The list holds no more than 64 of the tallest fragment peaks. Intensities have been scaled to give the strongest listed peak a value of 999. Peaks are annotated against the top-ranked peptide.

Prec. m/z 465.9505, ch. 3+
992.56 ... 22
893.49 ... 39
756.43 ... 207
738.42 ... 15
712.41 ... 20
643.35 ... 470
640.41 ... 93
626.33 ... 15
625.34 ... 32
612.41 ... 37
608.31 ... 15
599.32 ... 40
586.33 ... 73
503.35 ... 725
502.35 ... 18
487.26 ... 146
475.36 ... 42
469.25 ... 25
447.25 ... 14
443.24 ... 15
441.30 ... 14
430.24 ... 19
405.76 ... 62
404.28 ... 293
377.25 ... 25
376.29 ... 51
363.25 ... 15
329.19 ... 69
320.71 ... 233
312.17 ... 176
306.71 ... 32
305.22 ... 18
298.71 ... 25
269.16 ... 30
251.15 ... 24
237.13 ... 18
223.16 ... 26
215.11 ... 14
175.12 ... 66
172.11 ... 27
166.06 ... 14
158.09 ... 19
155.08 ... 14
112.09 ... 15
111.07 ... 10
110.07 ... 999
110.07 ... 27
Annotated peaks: 175.12 y1 | 329.19 y3 | 430.24 y4 | 487.26 y5 | 586.33 y6 | 643.35 y7 | 756.43 y8 | 893.49 y9 | 447.25 y9(2+) | 992.56 y10 | 404.28 b1 | 503.35 b2 | 640.41 b3 | 320.71 b3(2+) | 377.25 b4(2+) | 405.76 b5(2+) | 158.09 y1-NH3 | 215.11 y2-NH3 | 312.17 y3-NH3 | 469.25 y5-H2O | 625.34 y7-H2O | 626.33 y7-NH3 | 738.42 y8-H2O | 376.29 a1 | 475.36 a2 | 612.41 a3 | 155.08 PG internal | 223.16 HL-CO internal | 237.13 VH internal | 251.15 HL internal | 110.07 imm H | 112.09 imm R-NH3 | 305.22 intact tag
Possible sequences:
  (tmtpro)-VVHLGVGTPGR	near certain, 99%
Modified residues: a TMTpro tag on the N-terminus
Formula: C56[13C]7H107N17[15N]2O16
Monoisotopic mass: 1394.8319 Da
Explained intensity: 93%
Protein: Protein CMSS1 (CMSS1, Q9BQ75)
Protein positions: 205-215

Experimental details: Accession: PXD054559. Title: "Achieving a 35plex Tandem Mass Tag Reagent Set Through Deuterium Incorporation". Organism: Homo sapiens. Recorded for this sample: material: cells. Enzyme used for proteolysis: trypsin. Ions fragmented via HCD.